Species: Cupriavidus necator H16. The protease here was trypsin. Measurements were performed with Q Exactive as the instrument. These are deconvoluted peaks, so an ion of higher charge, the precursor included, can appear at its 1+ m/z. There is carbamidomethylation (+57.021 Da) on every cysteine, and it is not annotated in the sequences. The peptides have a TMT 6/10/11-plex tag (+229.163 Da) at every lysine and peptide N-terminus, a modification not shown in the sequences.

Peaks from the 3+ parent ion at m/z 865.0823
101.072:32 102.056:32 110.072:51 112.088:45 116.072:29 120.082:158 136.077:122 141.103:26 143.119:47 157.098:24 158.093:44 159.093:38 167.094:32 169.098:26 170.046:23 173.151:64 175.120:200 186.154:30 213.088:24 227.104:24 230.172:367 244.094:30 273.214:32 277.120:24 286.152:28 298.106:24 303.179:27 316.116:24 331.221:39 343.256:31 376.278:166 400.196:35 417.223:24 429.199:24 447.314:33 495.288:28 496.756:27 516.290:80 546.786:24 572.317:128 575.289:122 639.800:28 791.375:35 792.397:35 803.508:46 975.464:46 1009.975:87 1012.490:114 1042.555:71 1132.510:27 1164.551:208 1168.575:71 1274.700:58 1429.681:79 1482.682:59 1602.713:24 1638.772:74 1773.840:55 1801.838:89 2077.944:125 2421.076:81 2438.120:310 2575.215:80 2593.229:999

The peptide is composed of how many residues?
The peptide is 20 residues long.

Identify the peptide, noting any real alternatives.
1. TEDFNRGDNFGVGYFEVNQR: 99%

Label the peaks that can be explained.
101.072 → Imm-Q
102.056 → Imm-E
112.088 → Imm-R-NH3
120.082 → Imm-F
136.077 → Imm-Y
158.093 → y1-NH3
175.120 → y1
230.172 → tag ion
286.152 → y2-NH3
303.179 → y2
331.221 → b1
400.196 → y3-NH3
417.223 → y3
496.756 → b6²⁺
516.290 → y4
575.289 → b3
639.800 → b9²⁺
791.375 → b12²⁺
792.397 → y6
975.464 → b6-NH3
1009.975 → y17²⁺
1012.490 → y8
1164.551 → b8
1168.575 → y10
1429.681 → y12
1482.682 → b11
1638.772 → b13
1773.840 → a14
1801.838 → b14
2077.944 → b16
2593.229 → p